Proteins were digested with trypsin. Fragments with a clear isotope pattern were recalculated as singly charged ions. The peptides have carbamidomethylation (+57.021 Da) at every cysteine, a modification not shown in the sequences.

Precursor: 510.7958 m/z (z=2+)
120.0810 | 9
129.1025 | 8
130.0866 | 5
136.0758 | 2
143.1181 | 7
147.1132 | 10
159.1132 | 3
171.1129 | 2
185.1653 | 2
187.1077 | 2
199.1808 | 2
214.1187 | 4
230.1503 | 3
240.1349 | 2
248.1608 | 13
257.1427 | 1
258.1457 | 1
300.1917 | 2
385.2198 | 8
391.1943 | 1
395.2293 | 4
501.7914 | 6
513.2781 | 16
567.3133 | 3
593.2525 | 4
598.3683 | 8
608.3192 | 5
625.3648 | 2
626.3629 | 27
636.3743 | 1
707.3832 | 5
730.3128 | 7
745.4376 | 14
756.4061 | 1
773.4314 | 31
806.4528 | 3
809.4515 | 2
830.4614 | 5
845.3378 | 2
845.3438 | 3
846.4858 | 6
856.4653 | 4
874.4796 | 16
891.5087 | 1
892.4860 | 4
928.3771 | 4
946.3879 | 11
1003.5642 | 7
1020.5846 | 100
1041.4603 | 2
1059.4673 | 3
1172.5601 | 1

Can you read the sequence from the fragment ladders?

The precursor, m/z 510.7958 with charge state 2+, has neutral mass 1019.577 Da.

y ions, from the C-terminus, starting at water plus a proton (19.018):
y1 147.1132: +128.0954 = K
y2 248.1608: +101.0476 = T
y3 395.2293: +147.0685 = F
y5 636.3743: +241.1450 = possibly L/I + Q
From the last y ion to the whole peptide (MH+): 384.21 = a gap (residues unknown)

b ladder (N-terminus first), start = proton (1.007):
b 385.2198: +384.2125 = a gap (residues unknown)
b 513.2781: +128.0583 = Q
b 626.3629: +113.0848 = L/I
b 773.4314: +147.0685 = F
b 874.4796: +101.0482 = T
Remaining mass between the last b ion and MH+ - H2O: 128.09 = K

Reading, N- to C-terminus: <gap 384.2125>QLFTK (unresolved stretches are given as masses). Leu and Ile weigh the same, so both are written L.

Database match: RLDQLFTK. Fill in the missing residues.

Gap 384.2125 -> RLD (384.212)
Whole peptide: calculated 1019.576 Da, measured 1019.577.

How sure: almost certain, 99%
Identified fragments: [(147.1132, "y1"), (248.1608, "y2"), (395.2293, "y3"), (636.3743, "y5"), (385.2198, "b3"), (513.2781, "b4"), (257.1427, "b4^2"), (626.3629, "b5"), (773.4314, "b6"), (874.4796, "b7"), (129.1025, "y1-H2O"), (130.0866, "y1-NH3"), (230.1503, "y2-H2O"), (756.4061, "b6-NH3"), (856.4653, "b7-H2O"), (598.3683, "a5"), (745.4376, "a6"), (846.4858, "a7"), (501.7914, "prec-H2O^2"), (1020.5846, "prec"), (120.0810, "imm F")]